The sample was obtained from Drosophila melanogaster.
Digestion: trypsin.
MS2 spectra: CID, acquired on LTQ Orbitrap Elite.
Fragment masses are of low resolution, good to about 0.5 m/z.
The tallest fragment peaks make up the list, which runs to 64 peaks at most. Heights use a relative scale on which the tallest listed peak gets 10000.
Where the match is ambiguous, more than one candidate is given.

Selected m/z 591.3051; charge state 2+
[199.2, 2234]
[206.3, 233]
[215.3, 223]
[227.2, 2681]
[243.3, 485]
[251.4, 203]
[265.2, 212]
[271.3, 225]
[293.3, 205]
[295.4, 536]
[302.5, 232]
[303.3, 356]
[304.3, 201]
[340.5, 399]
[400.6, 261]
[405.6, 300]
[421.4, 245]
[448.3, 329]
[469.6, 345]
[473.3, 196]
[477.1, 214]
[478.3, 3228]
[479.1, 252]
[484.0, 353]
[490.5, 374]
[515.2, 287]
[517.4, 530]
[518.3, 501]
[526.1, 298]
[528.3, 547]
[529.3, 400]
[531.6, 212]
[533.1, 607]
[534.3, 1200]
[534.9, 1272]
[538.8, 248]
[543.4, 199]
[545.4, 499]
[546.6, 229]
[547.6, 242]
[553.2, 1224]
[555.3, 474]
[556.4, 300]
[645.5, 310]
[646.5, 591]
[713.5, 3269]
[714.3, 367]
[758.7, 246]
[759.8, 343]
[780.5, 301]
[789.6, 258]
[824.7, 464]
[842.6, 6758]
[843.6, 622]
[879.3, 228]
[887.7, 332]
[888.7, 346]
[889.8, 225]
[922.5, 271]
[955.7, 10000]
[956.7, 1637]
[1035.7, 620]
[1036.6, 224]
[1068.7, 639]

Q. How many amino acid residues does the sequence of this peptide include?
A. The peptide has 9 residues.

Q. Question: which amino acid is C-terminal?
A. K = lysine.

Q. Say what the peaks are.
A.
199.2 → a2
227.2 → b2
340.5 → b3
478.3 → y7++
534.9 → y8++
553.2 → y4
713.5 → y5
714.3 → y5 M+1
789.6 → b6
842.6 → y6
843.6 → y6 M+1
955.7 → y7
956.7 → y7 M+1
1035.7 → b8
1036.6 → b8 M+1
1068.7 → y8

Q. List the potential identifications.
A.
#1 ILIEC[Carbamidomethyl]C[Carbamidomethyl]FVK 0.99

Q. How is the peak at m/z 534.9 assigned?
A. The ion observed at m/z 534.9 is y8++. It represents the last 8 residues (LIECCFVK), charge 2+.

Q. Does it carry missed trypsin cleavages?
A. It has none.

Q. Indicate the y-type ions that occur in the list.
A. y4, y5, y6, y7 and y8.

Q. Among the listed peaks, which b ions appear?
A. b2, b3, b6 and b8.